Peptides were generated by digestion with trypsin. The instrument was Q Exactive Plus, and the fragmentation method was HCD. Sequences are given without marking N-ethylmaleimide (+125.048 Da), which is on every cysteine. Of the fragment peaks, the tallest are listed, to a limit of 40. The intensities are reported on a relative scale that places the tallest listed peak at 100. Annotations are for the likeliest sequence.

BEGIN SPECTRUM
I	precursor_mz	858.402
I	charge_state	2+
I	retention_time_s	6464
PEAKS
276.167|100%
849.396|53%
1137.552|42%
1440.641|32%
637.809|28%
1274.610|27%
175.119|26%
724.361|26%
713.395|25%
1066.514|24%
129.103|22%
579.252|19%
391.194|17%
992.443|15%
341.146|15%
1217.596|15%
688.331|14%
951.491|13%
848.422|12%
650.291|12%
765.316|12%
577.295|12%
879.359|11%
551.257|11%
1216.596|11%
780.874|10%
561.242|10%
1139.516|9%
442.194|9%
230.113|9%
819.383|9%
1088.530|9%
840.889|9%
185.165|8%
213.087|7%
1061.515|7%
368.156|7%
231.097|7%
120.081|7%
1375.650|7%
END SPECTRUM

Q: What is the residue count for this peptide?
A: 15 residues in total.

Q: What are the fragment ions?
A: 175.119 -> y1 +R, 276.167 -> y2 +T, 391.194 -> y3 +D, 577.295 -> y5 +SV, 724.361 -> y6 +F, 951.491 -> y8 +NI, 1066.514 -> y9 +D, 1137.552 -> y10 +A, 1274.610 -> y11 +H, 637.809 -> y11^2, 1375.650 -> y12 +T, 688.331 -> y12^2, 780.874 -> y14^2 +GQ, 213.087 -> b2 +[+26.0157]-EG, 341.146 -> b3 +Q, 442.194 -> b4 +T, 579.252 -> b5 +H, 650.291 -> b6 +A, 765.316 -> b7 +D, 879.359 -> b8 +N, 992.443 -> b9 +I, 1139.516 -> b10 +F, 1440.641 -> b13 +SVD, 561.242 -> b5-H2O, 551.257 -> a5, 849.396 -> parent-H2O^2, 230.113 -> QT internal, 120.081 -> imm. F

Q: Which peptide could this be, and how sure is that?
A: [+26.0157]-EGQTHADNIFSVDTR (fairly high, 85%); else something unlisted (very low, 15%)

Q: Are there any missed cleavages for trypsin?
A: Missed cleavages: none.

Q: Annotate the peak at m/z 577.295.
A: The ion at m/z 577.295 is y5, corresponding to the last 5 residues (SVDTR), charge 1+.